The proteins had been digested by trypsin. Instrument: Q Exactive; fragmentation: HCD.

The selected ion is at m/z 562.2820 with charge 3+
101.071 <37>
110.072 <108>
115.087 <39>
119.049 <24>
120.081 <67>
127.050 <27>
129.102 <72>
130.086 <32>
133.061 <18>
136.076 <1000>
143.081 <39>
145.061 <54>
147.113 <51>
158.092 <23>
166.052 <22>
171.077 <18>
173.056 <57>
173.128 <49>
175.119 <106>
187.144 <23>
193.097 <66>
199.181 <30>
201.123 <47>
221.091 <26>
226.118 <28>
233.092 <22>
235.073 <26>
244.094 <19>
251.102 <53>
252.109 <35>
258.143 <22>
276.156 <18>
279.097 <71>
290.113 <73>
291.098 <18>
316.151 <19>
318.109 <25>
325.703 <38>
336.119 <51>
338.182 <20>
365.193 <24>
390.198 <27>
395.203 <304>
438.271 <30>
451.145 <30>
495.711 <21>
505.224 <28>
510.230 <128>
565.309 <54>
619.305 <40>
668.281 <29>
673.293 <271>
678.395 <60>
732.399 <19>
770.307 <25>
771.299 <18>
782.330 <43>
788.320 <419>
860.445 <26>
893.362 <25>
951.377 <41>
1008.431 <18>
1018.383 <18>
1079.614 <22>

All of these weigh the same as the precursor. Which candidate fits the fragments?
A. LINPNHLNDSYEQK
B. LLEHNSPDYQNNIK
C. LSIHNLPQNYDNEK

C = LSIHNLPQNYDNEK. b and y ion matches: 2 for A, 1 for B and 9 for C.

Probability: 0.99
Identified fragments:
mz,ion
101.071,Q immonium
110.072,H immonium
129.102,y1-H2O+
130.086,y1-NH3+
136.076,Y immonium
147.113,y1+
173.128,a2+
201.123,b2+
258.143,y2-H2O+
276.156,y2+
338.182,internal SIH
365.193,internal IHN
390.198,y3+
495.711,y8-NH3++
505.224,y4+
565.309,b5+
668.281,y5+
678.395,b6+
782.330,y6+
893.362,y7-NH3+